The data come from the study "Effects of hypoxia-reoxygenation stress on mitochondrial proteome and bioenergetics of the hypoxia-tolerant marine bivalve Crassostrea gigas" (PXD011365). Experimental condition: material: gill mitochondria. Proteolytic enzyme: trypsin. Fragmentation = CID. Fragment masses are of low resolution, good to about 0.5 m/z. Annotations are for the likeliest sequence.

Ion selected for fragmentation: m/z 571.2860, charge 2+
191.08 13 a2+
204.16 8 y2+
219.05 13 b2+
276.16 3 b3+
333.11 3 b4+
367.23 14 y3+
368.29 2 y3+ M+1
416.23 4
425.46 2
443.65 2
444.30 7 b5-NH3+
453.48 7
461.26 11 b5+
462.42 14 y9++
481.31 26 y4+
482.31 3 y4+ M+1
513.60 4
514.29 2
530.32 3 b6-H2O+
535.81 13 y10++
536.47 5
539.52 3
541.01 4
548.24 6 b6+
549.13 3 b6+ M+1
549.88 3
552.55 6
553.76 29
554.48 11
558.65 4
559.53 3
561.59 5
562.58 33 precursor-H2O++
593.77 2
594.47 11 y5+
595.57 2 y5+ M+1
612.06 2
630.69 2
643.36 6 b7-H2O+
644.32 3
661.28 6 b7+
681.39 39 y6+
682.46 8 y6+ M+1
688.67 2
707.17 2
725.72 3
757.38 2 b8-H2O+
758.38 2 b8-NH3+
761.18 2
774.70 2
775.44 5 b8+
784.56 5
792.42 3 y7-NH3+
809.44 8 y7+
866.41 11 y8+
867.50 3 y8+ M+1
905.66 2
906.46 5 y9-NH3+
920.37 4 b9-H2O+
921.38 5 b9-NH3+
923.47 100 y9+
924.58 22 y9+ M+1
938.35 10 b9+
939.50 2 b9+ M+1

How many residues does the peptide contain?
Residues: 11.

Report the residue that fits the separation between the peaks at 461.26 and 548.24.
They sit 86.98 apart, and that matches serine (S) (residue mass 87.03).

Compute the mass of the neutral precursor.
1140.557 Da, obtained as 2 × (m/z − 1.00728).

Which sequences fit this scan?
AFGGQSINYGK [0.99]

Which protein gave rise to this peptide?
Succinate dehydrogenase [ubiquinone] flavoprotein subunit, mitochondrial (CGI_10022522, K1R115), residues 304 to 314; the same sequence is also encoded elsewhere (other genes: 2).

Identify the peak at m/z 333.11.
The ion b4+ accounts for m/z 333.11: the first 4 residues (AFGG), charge 1+.